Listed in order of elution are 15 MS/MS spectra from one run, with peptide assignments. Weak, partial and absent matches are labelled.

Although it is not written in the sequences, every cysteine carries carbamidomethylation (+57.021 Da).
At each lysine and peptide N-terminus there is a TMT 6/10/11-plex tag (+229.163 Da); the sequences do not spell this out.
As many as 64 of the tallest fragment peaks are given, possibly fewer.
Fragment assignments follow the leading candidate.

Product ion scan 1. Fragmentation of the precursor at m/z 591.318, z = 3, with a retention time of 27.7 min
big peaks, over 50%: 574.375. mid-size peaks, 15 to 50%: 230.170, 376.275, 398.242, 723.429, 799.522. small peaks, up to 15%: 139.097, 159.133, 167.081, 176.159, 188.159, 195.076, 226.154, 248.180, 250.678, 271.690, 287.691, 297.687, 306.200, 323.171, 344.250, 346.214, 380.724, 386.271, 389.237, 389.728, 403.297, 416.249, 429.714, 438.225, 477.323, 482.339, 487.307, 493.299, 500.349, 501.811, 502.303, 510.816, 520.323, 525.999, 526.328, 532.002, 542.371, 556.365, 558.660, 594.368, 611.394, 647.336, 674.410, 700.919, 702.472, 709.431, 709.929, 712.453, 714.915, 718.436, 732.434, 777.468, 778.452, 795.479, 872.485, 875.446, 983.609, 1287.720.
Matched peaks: -
Ranked matches: none found
Measured neutral mass: 1770.932 Da

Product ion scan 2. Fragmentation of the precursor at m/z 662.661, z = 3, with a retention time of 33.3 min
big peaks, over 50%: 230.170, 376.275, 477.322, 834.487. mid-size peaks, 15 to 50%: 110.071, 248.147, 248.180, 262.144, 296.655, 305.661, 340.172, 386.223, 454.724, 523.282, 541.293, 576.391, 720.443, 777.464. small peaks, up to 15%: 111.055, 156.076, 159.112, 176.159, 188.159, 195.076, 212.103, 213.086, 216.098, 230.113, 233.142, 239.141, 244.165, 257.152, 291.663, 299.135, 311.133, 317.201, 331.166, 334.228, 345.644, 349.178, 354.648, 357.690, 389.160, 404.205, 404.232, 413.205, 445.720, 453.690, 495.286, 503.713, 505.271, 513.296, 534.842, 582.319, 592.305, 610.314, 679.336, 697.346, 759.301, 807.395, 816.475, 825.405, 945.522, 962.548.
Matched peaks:
376.28 → y1
477.32 → y2
576.39 → y3
720.44 → y5
777.46 → y6
834.49 → y7
962.55 → y8
317.20 → b1
404.23 → b2
541.29 → b3
354.65 → b4^2+
816.48 → y7-H2O
945.52 → y8-NH3
386.22 → b2-H2O
523.28 → b3-H2O
262.14 → b3-H2O^2+
610.31 → b4-H3PO4
305.66 → b4-H3PO4^2+
345.64 → b4-H2O^2+
697.35 → b5-H3PO4
349.18 → b5-H3PO4^2+
389.16 → b5-H2O^2+
825.41 → b6-H3PO4
413.21 → b6-H3PO4^2+
503.71 → b7-H2O^2+
513.30 → a3
212.10 → int(QT-H2O)
216.10 → int(SQ)
230.11 → int(QT)
110.07 → immonium H
230.17 → whole tag
Ranked matches: {"SSHS[Phospho]SQTQGGGSVTK": 0.80, "SS[Phospho]HSSQTQGGGSVTK": 0.15}
The doubt is over which residue is modified.
Measured neutral mass: 1984.961 Da

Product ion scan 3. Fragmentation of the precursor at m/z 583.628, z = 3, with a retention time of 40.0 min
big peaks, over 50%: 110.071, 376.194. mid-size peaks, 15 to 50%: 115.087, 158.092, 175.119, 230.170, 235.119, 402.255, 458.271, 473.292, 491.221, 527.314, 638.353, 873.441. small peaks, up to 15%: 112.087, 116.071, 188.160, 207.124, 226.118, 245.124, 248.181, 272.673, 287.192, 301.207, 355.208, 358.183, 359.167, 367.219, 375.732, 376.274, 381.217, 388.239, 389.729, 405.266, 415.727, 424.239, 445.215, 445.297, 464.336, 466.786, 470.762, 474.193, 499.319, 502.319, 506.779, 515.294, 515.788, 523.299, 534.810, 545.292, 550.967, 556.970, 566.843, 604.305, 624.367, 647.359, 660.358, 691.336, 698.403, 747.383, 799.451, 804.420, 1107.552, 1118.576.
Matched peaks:
175.12 → y1
287.19 → b1
388.24 → b2
272.67 → b3^2+
389.73 → b5^2+
647.36 → b10^2+
158.09 → y1-NH3
358.18 → y4-H3PO4
873.44 → y9-H3PO4
1107.55 → y11-H3PO4
527.31 → b3-NH3
624.37 → b4-NH3
381.22 → b5-NH3^2+
424.24 → b6-H2O^2+
638.35 → b10-H2O^2+
550.97 → prec-H3PO4^3+
355.21 → int(TRP)
110.07 → immonium H
112.09 → immonium R-NH3
230.17 → whole tag
Ranked matches: {"GTRPHSLSLN[Deamidated]GGS[Phospho]R": 0.45, "GTRPHS[Phospho]LSLNGGSR as its M+1 isotope": 0.20, "something unlisted": 0.35}
Measured neutral mass: 1747.862 Da

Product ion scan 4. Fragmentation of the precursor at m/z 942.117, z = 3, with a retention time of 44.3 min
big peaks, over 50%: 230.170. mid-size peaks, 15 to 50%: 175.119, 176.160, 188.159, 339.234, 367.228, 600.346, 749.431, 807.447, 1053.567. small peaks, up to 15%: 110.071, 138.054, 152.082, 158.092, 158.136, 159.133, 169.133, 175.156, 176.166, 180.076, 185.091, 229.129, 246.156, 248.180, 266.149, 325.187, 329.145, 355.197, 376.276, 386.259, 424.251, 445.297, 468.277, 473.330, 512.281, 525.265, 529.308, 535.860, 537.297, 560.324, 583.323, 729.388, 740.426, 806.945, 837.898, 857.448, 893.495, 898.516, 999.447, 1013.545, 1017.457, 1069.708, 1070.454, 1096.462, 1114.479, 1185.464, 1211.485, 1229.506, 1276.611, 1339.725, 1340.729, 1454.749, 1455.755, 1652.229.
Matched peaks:
175.12 → y1
246.16 → y2
529.31 → y5
600.35 → y6
729.39 → y7
857.45 → y8
1053.57 → y10
749.43 → y12^2+
806.95 → y13^2+
367.23 → b1
468.28 → b2
158.09 → y1-NH3
229.13 → y2-NH3
512.28 → y5-NH3
583.32 → y6-NH3
740.43 → y12-H2O^2+
537.30 → b3-H2O
999.45 → b8-H3PO4
1114.48 → b9-H3PO4
1229.51 → b10-H3PO4
339.23 → a1
185.09 → int(PS)
325.19 → int(PVQ)
329.15 → int(QEA)
355.20 → int(APSV)
445.30 → int(SK)
525.27 → int(PVQEA)
560.32 → int(DSK)
110.07 → immonium H
230.17 → whole tag
807.45 → y13^2+ isotope
Ranked matches: {"HTSCS[Phospho]SAGN[Deamidated]DSKPVQEAPSVAR": 0.80, "HTSCSSAGNDS[Phospho]KPVQEAPSVAR as its M+1 isotope": 0.05, "something unlisted": 0.15}
Measured neutral mass: 2823.329 Da

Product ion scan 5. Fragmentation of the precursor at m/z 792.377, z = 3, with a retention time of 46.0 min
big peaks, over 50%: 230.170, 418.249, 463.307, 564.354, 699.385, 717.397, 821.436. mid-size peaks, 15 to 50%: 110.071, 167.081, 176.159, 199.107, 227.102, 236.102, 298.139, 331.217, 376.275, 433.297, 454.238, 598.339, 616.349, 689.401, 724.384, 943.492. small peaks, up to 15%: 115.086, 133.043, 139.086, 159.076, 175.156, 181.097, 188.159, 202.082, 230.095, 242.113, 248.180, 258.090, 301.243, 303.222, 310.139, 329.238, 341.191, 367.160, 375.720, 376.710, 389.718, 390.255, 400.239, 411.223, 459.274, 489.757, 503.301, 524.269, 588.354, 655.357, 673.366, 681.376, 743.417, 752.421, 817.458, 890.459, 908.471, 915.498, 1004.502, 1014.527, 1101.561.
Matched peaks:
376.28 → y1
463.31 → y2
564.35 → y3
724.38 → y4
821.44 → y5
411.22 → y5^2+
331.22 → b1
418.25 → b2
616.35 → b4
717.40 → b5
943.49 → b7
1014.53 → b8
1101.56 → b9
890.46 → y6-H3PO4
1004.50 → y7-H3PO4
400.24 → b2-H2O
598.34 → b4-H2O
699.39 → b5-H2O
303.22 → a1
390.26 → a2
588.35 → a4
689.40 → a5
915.50 → a7
159.08 → int(AS)
181.10 → int(PT-H2O)
199.11 → int(PT)
227.10 → int(PE)
230.10 → int(PC-CO)
258.09 → int(PC)
298.14 → int(PEA)
133.04 → immonium C(cam)
230.17 → whole tag
Ranked matches: {"TSPTTPEASATNS[Phospho]PCTSK": 0.60, "TSPTTPEASAT[Phospho]NSPCTSK": 0.30, "TSPTTPEAS[Phospho]ATNSPCTSK": 0.10}
The doubt is over which residue is modified.
Measured neutral mass: 2374.109 Da

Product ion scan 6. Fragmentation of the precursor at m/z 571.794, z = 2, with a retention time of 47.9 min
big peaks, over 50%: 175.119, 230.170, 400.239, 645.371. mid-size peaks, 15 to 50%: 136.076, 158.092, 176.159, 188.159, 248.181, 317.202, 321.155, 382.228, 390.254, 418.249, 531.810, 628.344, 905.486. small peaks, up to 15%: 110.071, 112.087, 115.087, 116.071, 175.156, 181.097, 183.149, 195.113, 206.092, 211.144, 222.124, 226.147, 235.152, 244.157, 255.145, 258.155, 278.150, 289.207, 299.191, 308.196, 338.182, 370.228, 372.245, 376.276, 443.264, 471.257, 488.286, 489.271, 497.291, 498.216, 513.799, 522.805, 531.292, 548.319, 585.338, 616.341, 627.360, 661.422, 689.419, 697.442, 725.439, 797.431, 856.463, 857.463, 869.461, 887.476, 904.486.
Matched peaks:
175.12 → y1
338.18 → y2
548.32 → y4
645.37 → y5
317.20 → b1
498.22 → b2
158.09 → y1-NH3
321.16 → y2-NH3
531.29 → y4-NH3
628.34 → y5-NH3
400.24 → b2-H3PO4
497.29 → b3-H3PO4
289.21 → a1
522.81 → prec-H3PO4^2+
183.15 → int(PL-CO)
195.11 → int(PP)
211.14 → int(PL)
308.20 → int(PPL)
471.26 → int(PPLY)
112.09 → immonium R-NH3
136.08 → immonium Y
230.17 → whole tag
Ranked matches: {"ST[Phospho]PPLYR": 0.95}
Measured neutral mass: 1141.573 Da

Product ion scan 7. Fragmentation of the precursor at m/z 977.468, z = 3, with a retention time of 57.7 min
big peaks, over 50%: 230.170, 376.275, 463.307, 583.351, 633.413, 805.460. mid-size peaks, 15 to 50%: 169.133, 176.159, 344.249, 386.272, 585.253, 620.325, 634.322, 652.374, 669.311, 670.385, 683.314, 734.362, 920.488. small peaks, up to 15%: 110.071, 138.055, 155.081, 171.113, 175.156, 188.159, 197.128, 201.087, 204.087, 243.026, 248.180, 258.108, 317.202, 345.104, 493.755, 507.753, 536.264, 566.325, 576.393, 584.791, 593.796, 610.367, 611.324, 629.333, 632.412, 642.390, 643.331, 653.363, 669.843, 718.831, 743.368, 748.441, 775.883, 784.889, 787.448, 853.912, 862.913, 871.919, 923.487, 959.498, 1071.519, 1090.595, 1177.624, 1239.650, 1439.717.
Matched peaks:
376.28 → y1
463.31 → y2
576.39 → y3
633.41 → y4
748.44 → y5
805.46 → y6
386.27 → b1
585.25 → b8^2+
683.31 → b10^2+
718.83 → b11^2+
787.45 → y6-H2O
959.50 → y8-NH3
583.35 → b3-H2O
670.39 → b4-H3PO4
507.75 → b7-H3PO4^2+
1071.52 → b8-H3PO4
536.26 → b8-H3PO4^2+
584.79 → b9-H3PO4^2+
634.32 → b10-H3PO4^2+
669.84 → b11-H3PO4^2+
734.36 → b12-H3PO4^2+
784.89 → b13-H3PO4^2+
871.92 → b15-H3PO4^2+
155.08 → int(GP)
169.13 → int(PV-CO)
171.11 → int(VA)
197.13 → int(PV)
201.09 → int(AE)
230.17 → whole tag
Ranked matches: {"RQSS[Phospho]PSCGPVAETSSIGNGDGISK as its M+1 isotope": 0.60, "RQS[Phospho]SPSCGPVAETSSIGNGDGISK as its M+1 isotope": 0.30, "RQSSPS[Phospho]CGPVAETSSIGNGDGISK as its M+1 isotope": 0.10}
The doubt is over which residue is modified.
Measured neutral mass: 2929.382 Da (M+1 peak)

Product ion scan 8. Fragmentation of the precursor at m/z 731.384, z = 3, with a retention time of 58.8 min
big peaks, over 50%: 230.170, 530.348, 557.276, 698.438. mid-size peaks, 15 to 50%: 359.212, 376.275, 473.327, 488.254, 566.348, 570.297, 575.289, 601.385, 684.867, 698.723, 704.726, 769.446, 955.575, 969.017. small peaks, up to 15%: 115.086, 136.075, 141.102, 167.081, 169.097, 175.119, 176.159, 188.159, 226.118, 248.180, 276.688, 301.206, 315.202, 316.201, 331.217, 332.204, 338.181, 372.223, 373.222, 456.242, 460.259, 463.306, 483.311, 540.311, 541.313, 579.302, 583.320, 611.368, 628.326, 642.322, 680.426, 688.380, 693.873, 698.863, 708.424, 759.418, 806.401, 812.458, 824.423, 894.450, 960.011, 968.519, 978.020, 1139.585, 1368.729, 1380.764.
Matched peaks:
376.28 → y1
473.33 → y2
530.35 → y3
601.39 → y4
698.44 → y5
359.21 → b1
488.25 → b2
575.29 → b3
579.30 → b8^2+
557.28 → b3-H2O
456.24 → b6-H2O^2+
1139.59 → b8-H2O
570.30 → b8-H2O^2+
642.32 → b10-H3PO4^2+
698.86 → b11-H3PO4^2+
331.22 → a1
460.26 → a2
698.72 → prec-H3PO4^3+
141.10 → int(PA-CO)
169.10 → int(PA)
226.12 → int(PAG)
583.32 → int(PTRIN[Deamidated])
230.17 → whole tag
Ranked matches: {"EESPTRIN[Deamidated]GS[Phospho]IPAGPK": 0.85, "something unlisted": 0.15}
Measured neutral mass: 2191.130 Da

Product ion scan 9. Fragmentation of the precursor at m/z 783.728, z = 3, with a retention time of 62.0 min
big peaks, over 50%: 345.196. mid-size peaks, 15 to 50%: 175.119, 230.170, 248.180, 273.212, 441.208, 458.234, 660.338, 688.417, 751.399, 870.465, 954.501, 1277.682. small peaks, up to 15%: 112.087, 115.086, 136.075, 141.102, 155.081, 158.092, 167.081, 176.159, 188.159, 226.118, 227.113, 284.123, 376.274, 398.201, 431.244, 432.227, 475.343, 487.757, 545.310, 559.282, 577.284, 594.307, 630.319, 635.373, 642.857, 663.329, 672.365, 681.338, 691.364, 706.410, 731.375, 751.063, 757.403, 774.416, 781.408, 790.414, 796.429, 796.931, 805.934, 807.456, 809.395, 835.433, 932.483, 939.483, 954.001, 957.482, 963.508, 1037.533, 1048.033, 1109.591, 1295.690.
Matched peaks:
175.12 → y1
458.23 → y4
559.28 → y5
672.37 → y6
870.47 → y8
1295.69 → y13
345.20 → b1
158.09 → y1-NH3
441.21 → y4-NH3
939.48 → y9-H2O
1109.59 → y11-H2O
1277.68 → y13-H2O
796.43 → y16-H2O^2+
954.00 → y19-H3PO4^2+
691.36 → b12-H3PO4^2+
790.41 → b14-H3PO4^2+
751.06 → prec-H3PO4^3+
155.08 → int(PG)
226.12 → int(PAG)
284.12 → int(PGE)
112.09 → immonium R-NH3
230.17 → whole tag
796.93 → y16-H2O^2+ isotope
954.50 → y19-H3PO4^2+ isotope
Ranked matches: {"N[Deamidated]S[Phospho]LDASRPAGLSPTLTPGER": 0.60, "NSLDASRPAGLS[Phospho]PTLTPGER as its M+1 isotope": 0.25, "NSLDAS[Phospho]RPAGLSPTLTPGER as its M+1 isotope": 0.05}
Measured neutral mass: 2348.162 Da

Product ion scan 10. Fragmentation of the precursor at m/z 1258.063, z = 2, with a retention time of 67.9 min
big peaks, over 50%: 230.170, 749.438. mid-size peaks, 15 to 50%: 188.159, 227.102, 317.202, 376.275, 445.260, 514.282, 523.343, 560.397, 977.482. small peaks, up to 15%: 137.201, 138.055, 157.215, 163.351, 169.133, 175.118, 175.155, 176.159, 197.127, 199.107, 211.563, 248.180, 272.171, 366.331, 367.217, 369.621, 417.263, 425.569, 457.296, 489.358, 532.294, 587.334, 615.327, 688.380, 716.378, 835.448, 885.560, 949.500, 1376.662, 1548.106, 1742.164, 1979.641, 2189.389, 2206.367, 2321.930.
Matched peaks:
376.28 → y1
523.34 → y2
749.44 → y4
317.20 → b1
445.26 → b2
532.29 → b3
514.28 → b3-H2O
615.33 → b4-H3PO4
716.38 → b5-H3PO4
977.48 → b7-H3PO4
417.26 → a2
230.17 → whole tag
Ranked matches: {"SQST[Phospho]TFNPDDM[Oxidation]SEPEFK as its M+1 isotope": 0.55, "SQSTT[Phospho]FNPDDM[Oxidation]SEPEFK as its M+1 isotope": 0.25, "SQS[Phospho]TTFNPDDM[Oxidation]SEPEFK as its M+1 isotope": 0.15}
The doubt is over which residue is modified.
Measured neutral mass: 2514.111 Da (M+1 peak)

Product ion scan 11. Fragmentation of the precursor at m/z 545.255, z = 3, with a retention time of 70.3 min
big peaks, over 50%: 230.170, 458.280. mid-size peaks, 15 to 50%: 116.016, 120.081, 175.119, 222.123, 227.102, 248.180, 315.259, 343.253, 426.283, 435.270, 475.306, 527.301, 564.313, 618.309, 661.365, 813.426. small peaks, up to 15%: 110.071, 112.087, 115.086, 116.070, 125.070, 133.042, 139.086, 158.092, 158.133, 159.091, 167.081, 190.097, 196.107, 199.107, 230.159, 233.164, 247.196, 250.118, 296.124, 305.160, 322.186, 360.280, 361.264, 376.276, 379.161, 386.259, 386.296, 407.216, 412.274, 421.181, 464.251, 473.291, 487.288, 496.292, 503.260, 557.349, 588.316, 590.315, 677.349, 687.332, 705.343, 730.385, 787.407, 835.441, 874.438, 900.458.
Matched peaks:
175.12 → y1
322.19 → y2
435.27 → y3
564.31 → y4
661.37 → y5
343.25 → b1
458.28 → b2
618.31 → b3
158.09 → y1-NH3
305.16 → y2-NH3
730.39 → y6-H2O
687.33 → b4-H3PO4
315.26 → a1
590.32 → a3
199.11 → int(PE-CO)
227.10 → int(PE)
112.09 → immonium R-NH3
120.08 → immonium F
133.04 → immonium C(cam)
230.17 → whole tag
Ranked matches: {"LN[Deamidated]CS[Phospho]TSPEIFR": 0.90}
Measured neutral mass: 1632.743 Da

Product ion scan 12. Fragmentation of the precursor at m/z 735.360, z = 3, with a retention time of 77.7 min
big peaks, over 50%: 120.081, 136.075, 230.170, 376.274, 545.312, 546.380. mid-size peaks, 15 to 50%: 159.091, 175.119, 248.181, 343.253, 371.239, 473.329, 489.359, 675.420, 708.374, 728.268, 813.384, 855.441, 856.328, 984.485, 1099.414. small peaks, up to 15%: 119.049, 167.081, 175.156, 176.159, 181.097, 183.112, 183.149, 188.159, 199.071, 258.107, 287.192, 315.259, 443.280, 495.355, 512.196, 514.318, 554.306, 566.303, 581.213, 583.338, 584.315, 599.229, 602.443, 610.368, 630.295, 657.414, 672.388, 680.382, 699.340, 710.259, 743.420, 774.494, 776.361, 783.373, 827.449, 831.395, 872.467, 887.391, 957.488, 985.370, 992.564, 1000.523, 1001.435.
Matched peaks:
376.27 → y1
489.36 → y2
546.38 → y3
675.42 → y4
774.49 → y5
992.56 → y7
512.20 → b2
599.23 → b3
728.27 → b4
856.33 → b5
985.37 → b6
1099.41 → b7
657.41 → y4-H2O
581.21 → b3-H2O
630.30 → b4-H3PO4
710.26 → b4-H2O
887.39 → b6-H3PO4
1001.44 → b7-H3PO4
230.17 → whole tag
Ranked matches: {"S[Phospho]DSEQENISMVEGLK": 0.90, "SDS[Phospho]EQENISMVEGLK": 0.10}
The doubt is over which residue is modified.
Measured neutral mass: 2203.058 Da

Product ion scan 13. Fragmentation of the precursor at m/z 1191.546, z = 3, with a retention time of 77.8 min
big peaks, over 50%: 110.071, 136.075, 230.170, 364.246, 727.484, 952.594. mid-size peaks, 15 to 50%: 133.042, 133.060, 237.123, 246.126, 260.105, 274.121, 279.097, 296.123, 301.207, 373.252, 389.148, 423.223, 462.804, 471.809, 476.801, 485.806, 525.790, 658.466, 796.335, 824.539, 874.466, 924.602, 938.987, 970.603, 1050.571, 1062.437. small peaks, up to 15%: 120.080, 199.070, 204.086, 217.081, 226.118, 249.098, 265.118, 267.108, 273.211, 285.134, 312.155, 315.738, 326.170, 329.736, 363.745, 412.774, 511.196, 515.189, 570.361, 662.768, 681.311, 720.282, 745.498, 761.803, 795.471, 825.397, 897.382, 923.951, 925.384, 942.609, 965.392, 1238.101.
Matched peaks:
133.06 → y1
296.12 → y2
301.21 → b1
658.47 → b2
329.74 → b2^2+
1050.57 → b5
525.79 → b5^2+
279.10 → y2-NH3
727.48 → b3-H3PO4
364.25 → b3-H3PO4^2+
824.54 → b4-H3PO4
412.77 → b4-H3PO4^2+
952.59 → b5-H3PO4
476.80 → b5-H3PO4^2+
874.47 → b12-H3PO4^2+
938.99 → b13-H3PO4^2+
273.21 → a1
199.07 → int(DT-H2O)
217.08 → int(DT)
226.12 → int(PQ)
237.12 → int(TY-CO)
246.13 → int(CL-CO)
249.10 → int(EH-H2O)
260.11 → int(VC)
265.12 → int(TY)
267.11 → int(EH)
274.12 → int(CL)
285.13 → int(HF)
326.17 → int(PVE)
389.15 → int(CLD)
423.22 → int(PPVE)
515.19 → int(HFDD)
681.31 → int(PPVEEE)
110.07 → immonium H
120.08 → immonium F
133.04 → immonium C(cam)
136.08 → immonium Y
230.17 → whole tag
Ranked matches: {"AKS[Phospho]PQPPVEEEDEHFDDTVVCLDTYN": 0.85, "something unlisted": 0.15}
Measured neutral mass: 3571.616 Da

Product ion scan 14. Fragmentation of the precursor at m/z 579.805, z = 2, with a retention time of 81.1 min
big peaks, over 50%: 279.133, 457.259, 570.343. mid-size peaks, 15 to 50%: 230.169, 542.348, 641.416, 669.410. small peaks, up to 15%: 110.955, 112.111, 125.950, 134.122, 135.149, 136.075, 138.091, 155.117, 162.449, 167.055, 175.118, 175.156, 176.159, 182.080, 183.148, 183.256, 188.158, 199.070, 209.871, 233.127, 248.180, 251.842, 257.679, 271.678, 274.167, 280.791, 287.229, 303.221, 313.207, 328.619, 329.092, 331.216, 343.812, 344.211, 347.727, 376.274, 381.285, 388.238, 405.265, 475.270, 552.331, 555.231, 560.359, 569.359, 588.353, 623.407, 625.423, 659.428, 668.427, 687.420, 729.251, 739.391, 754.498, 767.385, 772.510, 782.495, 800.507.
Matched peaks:
182.08 → y1
279.13 → y2
331.22 → b1
388.24 → b2
555.23 → b3
767.39 → b5
457.26 → b3-H3PO4
570.34 → b4-H3PO4
669.41 → b5-H3PO4
782.50 → b6-H3PO4
303.22 → a1
739.39 → a5
136.08 → immonium Y
230.17 → whole tag
Ranked matches: {"TGS[Phospho]IVLPY": 0.99}
Measured neutral mass: 1157.595 Da

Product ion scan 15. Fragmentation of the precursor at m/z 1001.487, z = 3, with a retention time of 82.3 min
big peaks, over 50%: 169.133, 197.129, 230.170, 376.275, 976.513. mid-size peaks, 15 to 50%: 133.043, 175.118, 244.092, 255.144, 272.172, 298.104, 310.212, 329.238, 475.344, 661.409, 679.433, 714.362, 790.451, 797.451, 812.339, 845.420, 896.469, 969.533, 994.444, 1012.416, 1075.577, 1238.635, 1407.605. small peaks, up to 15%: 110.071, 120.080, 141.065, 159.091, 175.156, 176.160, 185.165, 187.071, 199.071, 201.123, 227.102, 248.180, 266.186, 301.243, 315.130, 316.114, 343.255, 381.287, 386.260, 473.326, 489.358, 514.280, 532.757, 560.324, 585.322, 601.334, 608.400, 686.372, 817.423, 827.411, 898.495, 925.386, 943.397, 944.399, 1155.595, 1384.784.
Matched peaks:
376.28 → y1
475.34 → y2
661.41 → y4
790.45 → y5
976.51 → y7
1075.58 → y8
1384.78 → y11
329.24 → b1
386.26 → b2
560.32 → b4
943.40 → b7
845.42 → b7-H3PO4
925.39 → b7-H2O
1012.42 → b8-H2O
301.24 → a1
298.10 → int(GEE-H2O)
310.21 → int(LPV)
315.13 → int(AQD)
316.11 → int(GEE)
133.04 → immonium C(cam)
230.17 → whole tag
944.40 → b7 isotope
Ranked matches: {"VGSSS[Phospho]SESCAQDLPVLVGEEGEVK as its M+1 isotope": 0.70, "VGSSS[Phospho]SESCAQ[Deamidated]DLPVLVGEEGEVK": 0.10, "VGSSSS[Phospho]ESCAQDLPVLVGEEGEVK as its M+1 isotope": 0.05, "something unlisted": 0.15}
Measured neutral mass: 3001.439 Da (M+1 peak)

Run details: This sample is of Homo sapiens origin. Proteolytic enzyme: trypsin. The instrument used was Q Exactive.